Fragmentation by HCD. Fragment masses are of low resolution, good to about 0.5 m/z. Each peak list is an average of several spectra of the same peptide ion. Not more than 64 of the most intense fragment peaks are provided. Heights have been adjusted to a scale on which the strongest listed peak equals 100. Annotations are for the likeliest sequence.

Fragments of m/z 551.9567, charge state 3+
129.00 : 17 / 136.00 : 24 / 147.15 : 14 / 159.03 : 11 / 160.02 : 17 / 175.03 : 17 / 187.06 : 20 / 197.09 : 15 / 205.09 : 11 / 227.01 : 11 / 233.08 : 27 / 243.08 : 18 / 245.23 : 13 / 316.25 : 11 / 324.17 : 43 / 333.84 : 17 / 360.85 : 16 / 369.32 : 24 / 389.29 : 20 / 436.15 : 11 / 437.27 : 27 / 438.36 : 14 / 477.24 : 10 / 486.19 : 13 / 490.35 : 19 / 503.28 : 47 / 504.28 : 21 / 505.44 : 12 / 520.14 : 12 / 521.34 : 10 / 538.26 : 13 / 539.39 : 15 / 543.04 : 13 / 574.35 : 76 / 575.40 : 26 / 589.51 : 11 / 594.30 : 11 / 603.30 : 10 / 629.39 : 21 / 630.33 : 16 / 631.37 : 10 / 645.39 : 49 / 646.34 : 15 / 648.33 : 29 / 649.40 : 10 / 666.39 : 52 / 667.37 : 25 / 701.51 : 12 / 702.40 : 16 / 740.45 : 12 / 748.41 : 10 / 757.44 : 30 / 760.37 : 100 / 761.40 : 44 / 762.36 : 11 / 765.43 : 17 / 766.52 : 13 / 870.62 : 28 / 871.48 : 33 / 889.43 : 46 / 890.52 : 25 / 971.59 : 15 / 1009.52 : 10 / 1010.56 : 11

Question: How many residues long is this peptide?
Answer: Residues: 15.

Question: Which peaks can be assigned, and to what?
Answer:
175.03: y1
389.29: y3
503.28: y4
574.35: y5
645.39: y6
760.37: y7
889.43: y8
187.06: b2
324.17: b3
437.27: b4
538.26: b5
666.39: b6
333.84: b6 2+
765.43: b7
1009.52: b9
740.45: b14 2+
648.33: b6-H2O
159.03: a2
504.28: y4 13C
575.40: y5 13C
646.34: y6 13C
649.40: b6-H2O 13C
667.37: b6 13C
761.40: y7 13C
890.52: y8 13C

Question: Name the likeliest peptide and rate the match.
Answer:
1. SVHITQVEDAANTLR (confidence 99%)

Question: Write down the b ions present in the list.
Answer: b2, b3, b4, b5, b6, b7, b9 and b14.

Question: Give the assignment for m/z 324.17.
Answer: Ion b3 is the peak at m/z 324.17: the first 3 residues (SVH), charge 1+.

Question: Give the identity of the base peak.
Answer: The annotation at m/z 760.37 is y7, which stands for the last 7 residues (DAANTLR), charge 1+.

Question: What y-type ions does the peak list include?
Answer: y1, y3, y4, y5, y6, y7 and y8.